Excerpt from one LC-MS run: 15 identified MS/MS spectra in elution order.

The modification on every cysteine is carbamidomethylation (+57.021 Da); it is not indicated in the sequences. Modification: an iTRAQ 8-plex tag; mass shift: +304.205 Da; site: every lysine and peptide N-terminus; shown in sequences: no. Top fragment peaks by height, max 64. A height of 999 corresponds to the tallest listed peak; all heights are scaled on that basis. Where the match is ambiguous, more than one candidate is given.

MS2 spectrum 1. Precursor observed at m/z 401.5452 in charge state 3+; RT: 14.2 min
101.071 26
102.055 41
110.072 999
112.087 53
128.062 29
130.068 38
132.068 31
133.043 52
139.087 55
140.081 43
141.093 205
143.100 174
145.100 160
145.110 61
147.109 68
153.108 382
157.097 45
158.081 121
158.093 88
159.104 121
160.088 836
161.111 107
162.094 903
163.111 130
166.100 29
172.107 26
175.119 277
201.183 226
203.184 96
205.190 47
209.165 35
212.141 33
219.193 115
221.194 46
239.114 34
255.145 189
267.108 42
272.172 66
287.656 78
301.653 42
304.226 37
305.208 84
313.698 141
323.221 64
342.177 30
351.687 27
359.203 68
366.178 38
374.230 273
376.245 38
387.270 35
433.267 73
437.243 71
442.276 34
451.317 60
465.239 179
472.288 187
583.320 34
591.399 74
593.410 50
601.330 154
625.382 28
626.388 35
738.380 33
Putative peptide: CHELSPR (99%)
Chemical formula: C43[13C]7H83N16[15N]O15S | Organism: Homo sapiens | Order not fixed by the main ion series: none
Annotated peaks: 102.06 imm. E, 110.07 imm. H, 112.09 imm. R-NH3, 133.04 imm. C(cam), 158.09 y(1)-NH3, 175.12 y(1), 255.15 y(2)-NH3, 272.17 y(2), 301.65 b(2)^2+, 342.18 y(3)-NH3, 359.20 y(3), 366.18 b(3)^2+, 465.24 b(1), 472.29 y(4), 583.32 y(5)-H2O, 601.33 y(5)

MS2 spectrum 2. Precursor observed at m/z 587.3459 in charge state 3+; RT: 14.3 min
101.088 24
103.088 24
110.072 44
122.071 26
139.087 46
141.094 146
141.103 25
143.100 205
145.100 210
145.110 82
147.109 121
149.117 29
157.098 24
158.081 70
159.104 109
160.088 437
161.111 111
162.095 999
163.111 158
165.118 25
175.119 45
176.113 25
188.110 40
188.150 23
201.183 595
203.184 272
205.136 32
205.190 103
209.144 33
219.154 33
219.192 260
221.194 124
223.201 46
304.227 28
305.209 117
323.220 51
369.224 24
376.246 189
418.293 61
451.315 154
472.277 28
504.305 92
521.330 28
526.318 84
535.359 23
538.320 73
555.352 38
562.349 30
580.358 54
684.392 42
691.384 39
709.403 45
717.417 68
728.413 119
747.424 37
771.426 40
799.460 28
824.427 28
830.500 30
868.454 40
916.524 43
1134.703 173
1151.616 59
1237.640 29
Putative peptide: AQKDEEK (90%)
Chemical formula: C55[13C]21H130N19[15N]3O24 | Organism: Homo sapiens | Order not fixed by the main ion series: none
Annotated peaks: 305.21 cleaved tag, 376.25 b(1), 451.32 y(1), 504.31 b(2), 526.32 b(4)^2+, 562.35 y(2)-H2O, 580.36 y(2), 691.38 y(3)-H2O, 709.40 y(3), 824.43 y(4)

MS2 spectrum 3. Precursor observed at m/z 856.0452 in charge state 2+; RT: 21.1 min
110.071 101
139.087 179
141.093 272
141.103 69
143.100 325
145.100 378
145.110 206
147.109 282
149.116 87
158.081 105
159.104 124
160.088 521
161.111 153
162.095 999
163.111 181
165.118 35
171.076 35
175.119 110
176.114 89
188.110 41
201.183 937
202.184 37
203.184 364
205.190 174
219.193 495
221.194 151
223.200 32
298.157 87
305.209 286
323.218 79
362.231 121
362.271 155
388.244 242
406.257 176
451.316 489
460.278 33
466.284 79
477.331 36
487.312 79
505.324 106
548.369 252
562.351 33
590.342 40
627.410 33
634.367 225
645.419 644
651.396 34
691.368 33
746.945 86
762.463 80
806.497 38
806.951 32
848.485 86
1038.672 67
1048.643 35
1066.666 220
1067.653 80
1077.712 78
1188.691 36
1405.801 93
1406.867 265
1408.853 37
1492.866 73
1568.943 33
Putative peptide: TVEKPPK (99%)
Chemical formula: C57[13C]21H135N18[15N]3O20 | Order not fixed by the main ion series: none
Annotated peaks: 305.21 cleaved tag, 406.26 b(1), 451.32 y(1), 477.33 a(2), 487.31 b(2)-H2O, 505.32 b(2), 548.37 y(2), 627.41 y(3)-H2O, 634.37 b(3), 645.42 y(3), 1038.67 a(4), 1066.67 b(4), 1077.71 y(4)

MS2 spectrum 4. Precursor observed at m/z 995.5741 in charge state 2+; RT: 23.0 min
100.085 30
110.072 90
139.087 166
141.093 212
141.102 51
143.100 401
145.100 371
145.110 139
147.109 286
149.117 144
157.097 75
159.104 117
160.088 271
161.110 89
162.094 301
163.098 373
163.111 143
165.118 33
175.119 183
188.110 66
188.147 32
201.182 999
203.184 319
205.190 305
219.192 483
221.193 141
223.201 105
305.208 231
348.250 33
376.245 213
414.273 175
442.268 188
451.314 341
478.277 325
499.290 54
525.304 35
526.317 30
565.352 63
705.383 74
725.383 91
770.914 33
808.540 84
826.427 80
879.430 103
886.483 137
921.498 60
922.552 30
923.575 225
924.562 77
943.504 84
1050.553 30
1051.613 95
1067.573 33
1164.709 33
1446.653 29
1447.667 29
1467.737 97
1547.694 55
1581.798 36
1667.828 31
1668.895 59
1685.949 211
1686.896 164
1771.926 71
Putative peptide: AKDQLTCNK (90%)
Chemical formula: C64[13C]21H148N23[15N]3O25S | Organism: Homo sapiens | Order not fixed by the main ion series: none
Annotated peaks: 305.21 cleaved tag, 348.25 a(1), 376.25 b(1), 451.31 y(1), 526.32 b(4)^2+, 565.35 y(2), 725.38 y(3), 808.54 b(2), 826.43 y(4), 921.50 y(5)-H2O, 923.58 b(3), 1050.55 y(6)-NH3, 1051.61 b(4), 1067.57 y(6), 1164.71 b(5)

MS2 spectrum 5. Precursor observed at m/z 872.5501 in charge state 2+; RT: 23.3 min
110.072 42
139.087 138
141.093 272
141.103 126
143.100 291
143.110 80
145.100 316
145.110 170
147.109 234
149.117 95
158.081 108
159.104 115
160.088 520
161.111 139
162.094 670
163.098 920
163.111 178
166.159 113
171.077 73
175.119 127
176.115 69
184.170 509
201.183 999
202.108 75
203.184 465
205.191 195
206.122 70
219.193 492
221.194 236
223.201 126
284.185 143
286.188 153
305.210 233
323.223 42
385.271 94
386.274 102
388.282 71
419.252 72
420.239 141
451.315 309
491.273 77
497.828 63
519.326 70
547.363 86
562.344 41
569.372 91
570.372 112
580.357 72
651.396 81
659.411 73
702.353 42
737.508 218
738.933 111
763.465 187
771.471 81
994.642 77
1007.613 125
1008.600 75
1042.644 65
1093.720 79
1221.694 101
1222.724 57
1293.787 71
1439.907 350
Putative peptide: KGTVVAEK (90%)
Chemical formula: C57[13C]21H138N19[15N]3O21 | Organism: Homo sapiens | Order not fixed by the main ion series: G2-V4
Annotated peaks: 305.21 cleaved tag, 451.32 y(1), 497.83 b(4)^2+, 547.36 b(5)^2+, 562.34 y(2)-H2O, 580.36 y(2), 651.40 y(3), 737.51 b(1), 994.64 b(4), 1007.61 y(7), 1093.72 b(5), 1293.79 b(7)

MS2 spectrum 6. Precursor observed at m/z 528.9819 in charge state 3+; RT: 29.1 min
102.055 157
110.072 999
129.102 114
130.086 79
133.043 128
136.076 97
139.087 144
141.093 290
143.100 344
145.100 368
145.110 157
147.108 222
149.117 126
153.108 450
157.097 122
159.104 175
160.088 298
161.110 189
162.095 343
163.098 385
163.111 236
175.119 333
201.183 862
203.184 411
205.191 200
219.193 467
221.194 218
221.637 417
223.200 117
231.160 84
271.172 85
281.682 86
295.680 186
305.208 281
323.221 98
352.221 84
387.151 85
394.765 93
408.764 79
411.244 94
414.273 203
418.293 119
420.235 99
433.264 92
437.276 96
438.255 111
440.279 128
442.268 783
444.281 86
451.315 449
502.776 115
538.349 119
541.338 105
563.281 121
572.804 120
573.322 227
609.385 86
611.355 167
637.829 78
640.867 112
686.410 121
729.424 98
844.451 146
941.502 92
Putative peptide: REILGTCK (90%)
Chemical formula: C54[13C]14H121N19[15N]2O19S | Organism: Homo sapiens | Order not fixed by the main ion series: none
Annotated peaks: 102.06 imm. E, 133.04 imm. C(cam), 231.16 b(1)^2+, 295.68 b(2)^2+, 305.21 cleaved tag, 352.22 b(3)^2+, 408.76 b(4)^2+, 437.28 b(5)^2+, 451.32 y(1), 573.32 b(2)-NH3, 611.36 y(2), 686.41 b(3)-NH3

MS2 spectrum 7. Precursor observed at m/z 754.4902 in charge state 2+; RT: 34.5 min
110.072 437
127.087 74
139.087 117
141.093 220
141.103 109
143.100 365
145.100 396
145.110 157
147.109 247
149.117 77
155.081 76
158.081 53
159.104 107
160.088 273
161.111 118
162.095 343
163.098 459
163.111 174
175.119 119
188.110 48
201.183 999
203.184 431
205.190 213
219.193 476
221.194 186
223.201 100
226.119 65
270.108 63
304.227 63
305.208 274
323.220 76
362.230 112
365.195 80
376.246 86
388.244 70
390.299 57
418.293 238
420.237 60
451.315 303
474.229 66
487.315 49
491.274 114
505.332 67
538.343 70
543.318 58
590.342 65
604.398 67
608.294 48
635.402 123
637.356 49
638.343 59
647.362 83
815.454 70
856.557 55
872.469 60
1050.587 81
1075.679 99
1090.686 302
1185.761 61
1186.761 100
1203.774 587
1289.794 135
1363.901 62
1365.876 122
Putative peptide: ISVIRPSK (90%)
Chemical formula: C54[13C]14H122N18[15N]2O17 | Organism: Homo sapiens | Order not fixed by the main ion series: I4-R5
Annotated peaks: 390.30 a(1), 418.29 b(1), 451.32 y(1), 487.32 b(2)-H2O, 505.33 b(2), 538.34 y(2), 604.40 b(3), 635.40 y(3), 856.56 b(5)-NH3, 1090.69 y(7)

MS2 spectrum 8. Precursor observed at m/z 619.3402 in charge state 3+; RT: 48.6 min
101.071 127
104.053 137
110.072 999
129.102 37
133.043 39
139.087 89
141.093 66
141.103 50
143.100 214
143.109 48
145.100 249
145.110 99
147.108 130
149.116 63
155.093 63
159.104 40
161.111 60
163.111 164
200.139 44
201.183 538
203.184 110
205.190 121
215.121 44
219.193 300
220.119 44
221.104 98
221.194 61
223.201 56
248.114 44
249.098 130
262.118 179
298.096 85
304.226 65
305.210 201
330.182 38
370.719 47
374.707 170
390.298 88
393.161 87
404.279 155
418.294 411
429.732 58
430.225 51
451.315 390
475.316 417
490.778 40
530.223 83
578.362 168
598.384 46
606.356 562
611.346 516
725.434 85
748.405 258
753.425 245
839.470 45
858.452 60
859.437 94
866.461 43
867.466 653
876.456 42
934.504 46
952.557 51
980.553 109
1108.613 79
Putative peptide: LGMFNIQHCK (99%)
Chemical formula: C68[13C]14H134N22[15N]2O20S2 | Organism: Homo sapiens | Order not fixed by the main ion series: none
Annotated peaks: 101.07 imm. Q, 104.05 imm. M, 110.07 imm. H, 133.04 imm. C(cam), 262.12 int FN, 298.10 int HC, 305.21 cleaved tag, 374.71 y(3)^2+, 390.30 a(1), 393.16 int MFN, 418.29 b(1), 430.23 y(4)-NH3^2+, 451.32 y(1), 475.32 b(2), 578.36 a(3), 606.36 b(3), 611.35 y(2), 725.43 a(4), 748.41 y(3), 753.43 b(4), 839.47 a(5), 858.45 y(4)-H2O, 859.44 y(4)-NH3, 867.47 b(5), 876.46 y(4), 952.56 a(6), 980.55 b(6), 1108.61 b(7)

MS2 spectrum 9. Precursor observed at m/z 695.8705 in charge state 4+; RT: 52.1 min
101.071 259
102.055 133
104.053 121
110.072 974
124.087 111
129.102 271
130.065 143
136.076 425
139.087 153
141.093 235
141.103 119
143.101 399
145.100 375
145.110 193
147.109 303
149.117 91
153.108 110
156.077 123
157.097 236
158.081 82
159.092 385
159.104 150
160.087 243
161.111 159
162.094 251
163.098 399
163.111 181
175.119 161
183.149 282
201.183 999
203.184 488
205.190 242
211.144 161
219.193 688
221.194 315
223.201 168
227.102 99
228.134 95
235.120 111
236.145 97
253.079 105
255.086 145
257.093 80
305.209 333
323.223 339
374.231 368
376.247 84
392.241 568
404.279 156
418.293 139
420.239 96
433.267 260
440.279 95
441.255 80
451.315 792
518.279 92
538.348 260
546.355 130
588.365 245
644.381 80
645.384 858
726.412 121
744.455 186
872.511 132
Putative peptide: SPVGVQPILNEHTFCAGMSK (90%)
Chemical formula: C108[13C]14H198N32[15N]2O35S2 | Organism: Homo sapiens | Order not fixed by the main ion series: P2-V3, P7-A16, G17-M18
Annotated peaks: 101.07 imm. Q, 102.06 imm. E, 104.05 imm. M, 110.07 imm. H, 305.21 cleaved tag, 392.24 b(1), 451.32 y(1), 538.35 y(2), 588.37 b(3), 645.38 b(4), 726.41 y(4), 744.46 b(5), 872.51 b(6)

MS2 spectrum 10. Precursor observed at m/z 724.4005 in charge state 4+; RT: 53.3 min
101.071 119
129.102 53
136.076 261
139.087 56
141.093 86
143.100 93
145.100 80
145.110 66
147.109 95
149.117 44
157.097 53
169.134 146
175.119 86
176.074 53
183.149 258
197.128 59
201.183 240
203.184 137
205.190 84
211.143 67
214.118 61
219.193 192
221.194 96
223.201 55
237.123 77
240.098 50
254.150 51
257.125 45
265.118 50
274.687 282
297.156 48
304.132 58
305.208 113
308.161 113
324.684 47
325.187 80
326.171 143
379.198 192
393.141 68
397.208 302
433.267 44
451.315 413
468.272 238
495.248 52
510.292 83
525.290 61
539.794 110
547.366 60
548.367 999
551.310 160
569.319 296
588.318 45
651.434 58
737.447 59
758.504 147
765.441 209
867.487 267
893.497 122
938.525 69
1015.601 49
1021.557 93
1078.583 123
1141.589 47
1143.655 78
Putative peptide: YTPVQQGPVGVNVTYGGDPIPK (90%)
Chemical formula: C118[13C]14H208N32[15N]2O38 | Organism: Homo sapiens | Order not fixed by the main ion series: P3-V4, P8-D18, P19-I20
Annotated peaks: 101.07 imm. Q, 129.10 int VG-CO, 136.08 imm. Y, 157.10 int VG, 169.13 int PV-CO, 183.15 int PI-CO, 197.13 int PV, 211.14 int PI, 214.12 int VN, 237.12 int TY-CO, 254.15 int GPV, 257.13 int QQ, 265.12 int TY, 274.69 y(2)^2+, 305.21 cleaved tag, 325.19 int PVQ, 326.17 int DPI, 393.14 int YGGD, 451.32 y(1), 468.27 b(1), 548.37 y(2), 551.31 b(2)-H2O, 569.32 b(2), 737.45 a(4), 758.50 y(4), 765.44 b(4), 893.50 b(5), 1021.56 b(6), 1078.58 b(7)

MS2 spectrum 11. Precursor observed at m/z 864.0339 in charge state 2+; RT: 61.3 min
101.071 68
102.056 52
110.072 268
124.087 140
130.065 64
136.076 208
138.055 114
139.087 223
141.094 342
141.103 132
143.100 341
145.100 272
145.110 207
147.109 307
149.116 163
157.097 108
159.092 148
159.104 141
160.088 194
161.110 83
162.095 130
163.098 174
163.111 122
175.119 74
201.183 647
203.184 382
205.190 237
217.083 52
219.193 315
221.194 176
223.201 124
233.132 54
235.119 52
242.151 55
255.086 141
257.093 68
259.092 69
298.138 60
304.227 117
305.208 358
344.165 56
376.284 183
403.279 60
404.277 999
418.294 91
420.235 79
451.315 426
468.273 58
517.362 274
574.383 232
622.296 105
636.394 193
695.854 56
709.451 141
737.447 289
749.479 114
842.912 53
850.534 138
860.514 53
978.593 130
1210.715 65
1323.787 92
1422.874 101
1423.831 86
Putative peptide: VLGYIQLGQK (99%)
Chemical formula: C66[13C]14H135N19[15N]2O20 | Organism: Homo sapiens | Order not fixed by the main ion series: G8-Q9
Annotated peaks: 101.07 imm. Q, 136.08 imm. Y, 305.21 cleaved tag, 376.28 a(1), 404.28 b(1), 451.32 y(1), 517.36 b(2), 574.38 b(3), 636.39 y(3), 709.45 a(4), 737.45 b(4), 749.48 y(4), 850.53 b(5), 860.51 y(5)-NH3, 978.59 b(6), 1210.72 y(8), 1323.79 y(9)

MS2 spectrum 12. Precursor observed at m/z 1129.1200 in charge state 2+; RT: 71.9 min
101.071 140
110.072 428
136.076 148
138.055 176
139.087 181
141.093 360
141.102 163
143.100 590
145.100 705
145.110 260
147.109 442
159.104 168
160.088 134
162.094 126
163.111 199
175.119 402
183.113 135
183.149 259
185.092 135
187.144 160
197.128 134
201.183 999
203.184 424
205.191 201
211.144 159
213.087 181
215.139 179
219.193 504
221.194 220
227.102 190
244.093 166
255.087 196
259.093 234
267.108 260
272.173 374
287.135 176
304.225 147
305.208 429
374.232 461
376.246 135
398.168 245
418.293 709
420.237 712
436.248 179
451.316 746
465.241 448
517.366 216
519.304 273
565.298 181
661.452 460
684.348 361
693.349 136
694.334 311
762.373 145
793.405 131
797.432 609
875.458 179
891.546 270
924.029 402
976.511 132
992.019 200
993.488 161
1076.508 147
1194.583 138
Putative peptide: MEEVEAM(ox)LLPETLK (90%)
Chemical formula: C85[13C]14H169N21[15N]2O31S2 | Organism: Homo sapiens | Order not fixed by the main ion series: E5-A6, M7-L9, P10-L13
Annotated peaks: 436.25 b(1), 451.32 y(1), 565.30 b(2), 694.33 b(3), 793.41 b(4), 891.55 y(5), 993.49 b(6)

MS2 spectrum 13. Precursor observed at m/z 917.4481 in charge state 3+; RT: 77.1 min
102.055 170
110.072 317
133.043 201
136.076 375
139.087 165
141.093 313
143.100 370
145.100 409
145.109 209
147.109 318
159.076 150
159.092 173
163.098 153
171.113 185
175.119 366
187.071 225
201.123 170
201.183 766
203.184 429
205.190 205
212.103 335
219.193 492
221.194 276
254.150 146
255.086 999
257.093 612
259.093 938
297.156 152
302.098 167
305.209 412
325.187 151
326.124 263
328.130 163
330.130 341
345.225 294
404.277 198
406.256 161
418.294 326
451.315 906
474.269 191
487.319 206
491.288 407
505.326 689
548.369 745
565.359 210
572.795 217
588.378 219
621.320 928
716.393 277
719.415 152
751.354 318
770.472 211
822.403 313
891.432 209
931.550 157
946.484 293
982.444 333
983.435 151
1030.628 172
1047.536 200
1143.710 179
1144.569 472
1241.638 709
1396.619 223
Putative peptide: WMEACLGEDLPPTTELEEGLR (99%)
Chemical formula: C112[13C]7H188N29[15N]O40S2 | Organism: Homo sapiens | Order not fixed by the main ion series: M2-A4, L6-D9, T14-E15, L16-E17, G19-L20
Annotated peaks: 102.06 imm. E, 133.04 imm. C(cam), 159.09 imm. W, 175.12 y(1), 302.10 int GED, 345.23 y(3), 474.27 y(4), 491.29 b(1), 572.80 y(10)^2+, 621.32 y(11)^2+, 716.39 y(6), 822.40 b(4), 946.48 y(8), 982.44 b(5), 1047.54 y(9), 1241.64 y(11), 1396.62 b(9)

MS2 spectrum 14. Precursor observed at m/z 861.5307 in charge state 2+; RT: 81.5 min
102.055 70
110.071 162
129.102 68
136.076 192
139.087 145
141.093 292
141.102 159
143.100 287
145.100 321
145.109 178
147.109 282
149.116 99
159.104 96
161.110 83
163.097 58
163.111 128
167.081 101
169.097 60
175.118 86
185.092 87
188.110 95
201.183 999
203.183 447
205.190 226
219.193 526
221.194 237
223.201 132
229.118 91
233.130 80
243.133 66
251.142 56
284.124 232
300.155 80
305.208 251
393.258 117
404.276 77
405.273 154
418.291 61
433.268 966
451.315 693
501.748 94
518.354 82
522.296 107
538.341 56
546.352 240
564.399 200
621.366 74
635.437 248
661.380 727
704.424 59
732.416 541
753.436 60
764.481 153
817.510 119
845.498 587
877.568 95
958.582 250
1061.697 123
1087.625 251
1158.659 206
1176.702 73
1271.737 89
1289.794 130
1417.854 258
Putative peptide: QLDALLEALK (99%)
Chemical formula: C64[13C]14H136N18[15N]2O22 | Organism: Homo sapiens | Order not fixed by the main ion series: none
Annotated peaks: 102.06 imm. E, 229.12 int LD, 243.13 int LE, 300.16 int LDA, 305.21 cleaved tag, 405.27 a(1), 433.27 b(1), 451.32 y(1), 518.35 a(2), 546.35 b(2), 564.40 y(2), 635.44 y(3), 661.38 b(3), 704.42 a(4), 732.42 b(4), 764.48 y(4), 817.51 a(5), 845.50 b(5), 877.57 y(5), 958.58 b(6), 1087.63 b(7), 1158.66 b(8), 1176.70 y(8), 1271.74 b(9), 1289.79 y(9)

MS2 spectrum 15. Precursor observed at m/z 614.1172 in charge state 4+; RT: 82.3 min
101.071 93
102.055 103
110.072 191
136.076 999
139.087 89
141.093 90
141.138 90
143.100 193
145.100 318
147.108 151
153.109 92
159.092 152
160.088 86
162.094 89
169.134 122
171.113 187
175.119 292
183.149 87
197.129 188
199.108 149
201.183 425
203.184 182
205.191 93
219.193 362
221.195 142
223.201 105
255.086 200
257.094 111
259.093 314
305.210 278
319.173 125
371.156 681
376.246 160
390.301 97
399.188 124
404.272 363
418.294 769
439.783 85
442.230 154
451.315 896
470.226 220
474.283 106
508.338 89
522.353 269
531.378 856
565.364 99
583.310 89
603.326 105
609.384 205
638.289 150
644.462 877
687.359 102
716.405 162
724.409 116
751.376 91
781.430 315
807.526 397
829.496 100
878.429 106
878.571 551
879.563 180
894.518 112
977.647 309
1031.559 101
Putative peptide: LLIYAVLPTGDVIGDSAK (99%)
Chemical formula: C99[13C]14H189N25[15N]2O32 | Organism: Homo sapiens | Order not fixed by the main ion series: V6-V12
Annotated peaks: 136.08 imm. Y, 171.11 int AV, 199.11 int PT, 305.21 cleaved tag, 371.16 int PTGD, 390.30 a(1), 418.29 b(1), 451.32 y(1), 522.35 y(2), 531.38 b(2), 583.31 int PTGDVI, 609.38 y(3), 644.46 b(3), 724.41 y(4), 781.43 y(5), 807.53 b(4), 878.57 b(5), 894.52 y(6)

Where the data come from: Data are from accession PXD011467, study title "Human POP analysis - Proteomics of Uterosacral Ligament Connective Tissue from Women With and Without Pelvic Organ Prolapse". Material from Homo sapiens was analysed. The study looks for proteins that differ in uterosacral ligament connective tissue between women with pelvic organ prolapse and control women. Tissue from four prolapse patients and four controls was labelled with iTRAQ, and the labelled samples were pooled and analysed together; candidates were checked by western blot. Sample conditions: material: uterosacral ligament connective tissue. Digestion of the proteins employed trypsin. Acquired on Q Exactive.